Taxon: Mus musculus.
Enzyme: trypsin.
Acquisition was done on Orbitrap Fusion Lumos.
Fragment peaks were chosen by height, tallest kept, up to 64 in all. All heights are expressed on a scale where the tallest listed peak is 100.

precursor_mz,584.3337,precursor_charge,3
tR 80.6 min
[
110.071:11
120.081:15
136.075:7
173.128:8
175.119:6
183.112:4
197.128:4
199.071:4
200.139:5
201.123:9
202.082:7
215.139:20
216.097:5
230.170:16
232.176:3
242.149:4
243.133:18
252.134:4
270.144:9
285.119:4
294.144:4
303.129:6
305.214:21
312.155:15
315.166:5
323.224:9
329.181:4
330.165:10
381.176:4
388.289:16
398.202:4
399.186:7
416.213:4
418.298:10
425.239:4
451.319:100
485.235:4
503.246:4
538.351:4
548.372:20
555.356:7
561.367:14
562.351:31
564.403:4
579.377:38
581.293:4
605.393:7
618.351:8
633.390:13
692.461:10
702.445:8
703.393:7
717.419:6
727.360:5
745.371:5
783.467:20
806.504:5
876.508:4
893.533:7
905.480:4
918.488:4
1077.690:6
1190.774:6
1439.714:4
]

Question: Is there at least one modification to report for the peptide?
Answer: Yes, this peptide carries a TMTpro tag on K13.

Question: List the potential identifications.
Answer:
* IESLSSQLSNLQK(+304.21), probability 99%

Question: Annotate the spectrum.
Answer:
- y1, 451.319
- y2, 579.377
- y3, 692.461
- y4, 806.504
- y5, 893.533
- b2, 243.133
- b3, 330.165
- b7, 745.371
- y2-H2O, 561.367
- y2-NH3, 562.351
- y5-NH3, 876.508
- b3-H2O, 312.155
- b4-H2O, 425.239
- b7-H2O, 727.360
- a2, 215.139
- int SL-CO, 173.128
- int SL-H2O, 183.112
- int SL, 201.123
- int SN, 202.082
- int SQ, 216.097
- int QL, 242.149
- int SSQ-H2O, 285.119
- int SSQ, 303.129
- int LSN, 315.166
- int SQL, 329.181
- int LSSQ, 416.213
- tag ion, 305.214

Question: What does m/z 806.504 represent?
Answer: Identity of m/z 806.504: y4 - the last 4 residues (NLQK), charge 1+.

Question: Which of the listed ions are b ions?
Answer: b2, b3 and b7.